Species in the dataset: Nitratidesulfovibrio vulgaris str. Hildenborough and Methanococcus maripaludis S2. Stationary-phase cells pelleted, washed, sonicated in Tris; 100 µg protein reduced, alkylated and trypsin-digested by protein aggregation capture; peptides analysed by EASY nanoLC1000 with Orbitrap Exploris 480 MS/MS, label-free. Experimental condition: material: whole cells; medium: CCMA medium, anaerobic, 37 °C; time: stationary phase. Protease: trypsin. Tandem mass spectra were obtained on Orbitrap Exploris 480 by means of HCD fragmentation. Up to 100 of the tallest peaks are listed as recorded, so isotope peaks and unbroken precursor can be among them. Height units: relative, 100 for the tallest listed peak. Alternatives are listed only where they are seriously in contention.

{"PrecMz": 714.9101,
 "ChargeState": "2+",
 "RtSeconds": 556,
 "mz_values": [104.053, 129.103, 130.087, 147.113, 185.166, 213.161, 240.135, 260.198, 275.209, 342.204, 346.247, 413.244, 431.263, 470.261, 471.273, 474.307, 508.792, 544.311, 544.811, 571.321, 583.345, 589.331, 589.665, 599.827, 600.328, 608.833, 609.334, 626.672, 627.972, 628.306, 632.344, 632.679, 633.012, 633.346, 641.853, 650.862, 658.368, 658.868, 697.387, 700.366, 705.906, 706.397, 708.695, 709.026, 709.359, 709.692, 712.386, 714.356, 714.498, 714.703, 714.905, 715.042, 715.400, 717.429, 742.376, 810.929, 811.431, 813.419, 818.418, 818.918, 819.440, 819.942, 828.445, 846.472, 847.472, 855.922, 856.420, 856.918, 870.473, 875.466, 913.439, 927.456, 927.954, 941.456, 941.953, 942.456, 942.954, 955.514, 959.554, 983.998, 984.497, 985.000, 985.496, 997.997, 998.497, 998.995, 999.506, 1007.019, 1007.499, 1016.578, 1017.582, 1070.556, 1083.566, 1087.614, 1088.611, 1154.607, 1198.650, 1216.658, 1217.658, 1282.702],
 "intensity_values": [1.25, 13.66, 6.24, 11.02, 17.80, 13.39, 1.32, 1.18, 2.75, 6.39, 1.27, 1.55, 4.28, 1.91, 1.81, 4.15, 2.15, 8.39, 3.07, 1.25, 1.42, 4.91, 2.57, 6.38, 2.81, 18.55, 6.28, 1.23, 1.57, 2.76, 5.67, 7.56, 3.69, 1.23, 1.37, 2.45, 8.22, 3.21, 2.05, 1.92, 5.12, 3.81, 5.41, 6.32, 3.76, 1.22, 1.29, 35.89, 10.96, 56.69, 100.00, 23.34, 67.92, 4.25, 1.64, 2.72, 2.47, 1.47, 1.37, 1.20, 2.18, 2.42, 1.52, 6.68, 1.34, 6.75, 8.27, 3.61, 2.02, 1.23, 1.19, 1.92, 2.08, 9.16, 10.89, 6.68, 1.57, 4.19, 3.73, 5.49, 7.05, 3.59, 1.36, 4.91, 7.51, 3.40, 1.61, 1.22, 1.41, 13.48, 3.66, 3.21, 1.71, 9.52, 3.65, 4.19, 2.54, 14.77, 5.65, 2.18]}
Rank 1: LVEAGLEKDQAKK
Confidence: 99%
Not ruled out: -
Modified residues: none
Molecular formula: C62H109N17O21
Precursor error: +5.1 ppm
Bond coverage: 12 of 12
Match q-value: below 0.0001
Species: Methanococcus maripaludis
Precursor neutral mass: 1427.806 Da
Peak labels: 129.103 is y1-H2O; 130.087 is y1-NH3; 147.113 is y1; 185.166 is a2; 213.161 is b2; 275.209 is y2; 342.204 is b3; 346.247 is y3; 413.244 is b4; 470.261 is b5; 471.273 is y8-H2O 2+; 474.307 is y4; 508.792 is y9 2+; 544.311 is y10 2+; 544.811 is y10 2+ iso1; 571.321 is y5-H2O; 583.345 is b6; 589.331 is y5; 599.827 is y11-H2O 2+; 600.328 is y11-H2O 2+ iso1; 608.833 is y11 2+; 609.334 is y11 2+ iso1; 641.853 is b12 2+; 658.368 is y12 2+; 658.868 is y12 2+ iso1; 705.906 is precursor-H2O 2+; 706.397 is precursor-NH3 2+; 712.386 is b7; 714.905 is precursor 2+; 715.400 is precursor 2+ iso1; 717.429 is y6; 846.472 is y7; 847.472 is y7 iso1; 955.514 is b9; 959.554 is y8; 1016.578 is y9; 1017.582 is y9 iso1; 1083.566 is b10; 1087.614 is y10; 1088.611 is y10 iso1; 1154.607 is b11; 1198.650 is y11-H2O; 1216.658 is y11; 1217.658 is y11 iso1; 1282.702 is b12